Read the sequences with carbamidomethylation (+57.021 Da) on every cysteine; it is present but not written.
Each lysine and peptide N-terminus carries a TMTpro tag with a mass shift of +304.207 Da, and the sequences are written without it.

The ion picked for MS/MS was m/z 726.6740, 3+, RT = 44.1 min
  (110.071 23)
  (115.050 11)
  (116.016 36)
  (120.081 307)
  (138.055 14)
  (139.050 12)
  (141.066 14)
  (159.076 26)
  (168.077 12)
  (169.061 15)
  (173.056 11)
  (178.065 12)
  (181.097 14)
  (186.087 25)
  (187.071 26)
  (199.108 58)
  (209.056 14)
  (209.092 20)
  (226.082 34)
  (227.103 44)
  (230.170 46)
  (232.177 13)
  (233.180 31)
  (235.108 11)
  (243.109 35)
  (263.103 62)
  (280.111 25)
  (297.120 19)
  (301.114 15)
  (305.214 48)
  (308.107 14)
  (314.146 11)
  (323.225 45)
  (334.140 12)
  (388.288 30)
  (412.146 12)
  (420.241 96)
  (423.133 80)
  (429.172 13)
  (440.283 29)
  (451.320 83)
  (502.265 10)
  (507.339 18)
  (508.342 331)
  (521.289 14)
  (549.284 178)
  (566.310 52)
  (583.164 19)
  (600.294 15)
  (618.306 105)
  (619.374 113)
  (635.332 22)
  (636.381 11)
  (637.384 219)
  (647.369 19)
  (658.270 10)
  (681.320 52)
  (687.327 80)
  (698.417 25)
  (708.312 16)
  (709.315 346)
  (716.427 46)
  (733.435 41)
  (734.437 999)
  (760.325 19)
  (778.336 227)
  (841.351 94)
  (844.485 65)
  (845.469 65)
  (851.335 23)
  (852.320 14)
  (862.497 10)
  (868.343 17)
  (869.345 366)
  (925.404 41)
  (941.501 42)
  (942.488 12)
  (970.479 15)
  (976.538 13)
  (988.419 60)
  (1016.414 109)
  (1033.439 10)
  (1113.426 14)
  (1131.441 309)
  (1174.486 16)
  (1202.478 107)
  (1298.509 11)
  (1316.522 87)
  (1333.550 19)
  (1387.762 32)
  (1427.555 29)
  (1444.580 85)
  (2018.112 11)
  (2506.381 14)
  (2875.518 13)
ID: DECCFDANQPEGK (confidence 0.99)
Mods: only the fixed ones
Elemental formula: C78[13C]14H142N20[15N]4O32S2
Theoretical neutral mass: 2177.0014 Da
Mass error: -0.6 ppm
Intensity explained: 78%
Cleavages seen: 12 of 12
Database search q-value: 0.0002
Species: Rattus norvegicus
Order not fixed by the main ion series: none
Annotated peaks: 120.081 is imm(F), 159.076 is internal-DA-CO, 186.087 is internal-AN, 187.071 is internal-DA, 199.108 is internal-PE-CO, 209.092 is internal-PE-H2O, 227.103 is internal-PE, 235.108 is internal-FD-CO, 243.109 is internal-NQ, 263.103 is internal-FD, 280.111 is internal-CF-CO, 301.114 is internal-DAN, 305.214 is intact tag, 308.107 is internal-CF, 314.146 is internal-ANQ, 334.140 is internal-FDA, 420.241 is b1, 423.133 is internal-CFD, 429.172 is internal-DANQ, 451.320 is y1, 508.342 is y2, 521.289 is a2, 549.284 is b2, 583.164 is internal-CCFD, 619.374 is y3-H2O, 637.384 is y3, 681.320 is a3, 709.315 is b3, 716.427 is y4-H2O, 734.437 is y4, 841.351 is a4, 844.485 is y5-H2O, 845.469 is y5-NH3, 851.335 is b4-H2O, 862.497 is y5, 869.345 is b4, 976.538 is y6, 988.419 is a5, 1016.414 is b5, 1113.426 is b6-H2O, 1131.441 is b6, 1174.486 is a7, 1202.478 is b7, 1298.509 is b8-H2O, 1316.522 is b8, 1427.555 is b9-NH3, 1444.580 is b9

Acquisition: The analysed material came from Rattus norvegicus. Sample conditions: material: hippocampus; time: aged (70 weeks old at start); tmt mix: ethanol gavage and water gavage rats; fraction: 9. Digestion was done with trypsin. The instrument was Q Exactive HF.